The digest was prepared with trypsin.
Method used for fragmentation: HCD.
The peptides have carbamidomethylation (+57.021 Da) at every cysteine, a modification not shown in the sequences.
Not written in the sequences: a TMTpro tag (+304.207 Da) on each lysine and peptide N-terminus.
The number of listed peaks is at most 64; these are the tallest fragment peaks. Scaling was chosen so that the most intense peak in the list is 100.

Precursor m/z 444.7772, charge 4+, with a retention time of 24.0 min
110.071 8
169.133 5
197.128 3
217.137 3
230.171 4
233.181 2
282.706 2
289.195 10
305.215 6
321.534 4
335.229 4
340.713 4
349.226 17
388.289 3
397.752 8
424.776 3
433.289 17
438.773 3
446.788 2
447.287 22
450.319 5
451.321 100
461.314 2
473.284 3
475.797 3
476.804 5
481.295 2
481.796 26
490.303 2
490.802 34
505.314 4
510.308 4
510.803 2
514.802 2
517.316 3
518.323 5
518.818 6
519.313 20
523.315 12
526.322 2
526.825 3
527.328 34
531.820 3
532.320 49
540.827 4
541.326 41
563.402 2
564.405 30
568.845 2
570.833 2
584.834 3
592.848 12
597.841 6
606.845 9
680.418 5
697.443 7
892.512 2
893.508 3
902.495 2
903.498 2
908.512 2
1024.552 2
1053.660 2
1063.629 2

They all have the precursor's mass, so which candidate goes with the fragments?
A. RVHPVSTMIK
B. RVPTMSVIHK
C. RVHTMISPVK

RVHPVSTMIK, option A. Matched fragment ions of the b and y series: 11 for A, 2 for B and 4 for C.

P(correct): 99%
Fragment matches:
110.071  immonium H
169.133  internal PV-CO
197.128  internal PV
282.706  y2 2+
305.215  intact tag
340.713  b3-NH3 2+
349.226  b3 2+
397.752  b4 2+
438.773  b5-NH3 2+
447.287  b5 2+
451.321  y1
461.314  b1
481.796  b6-H2O 2+
490.802  b6 2+
532.320  b7-H2O 2+
541.326  b7 2+
564.405  y2
597.841  b8-H2O 2+
606.845  b8 2+
680.418  b3-NH3
697.443  b3
1063.629  b7-H2O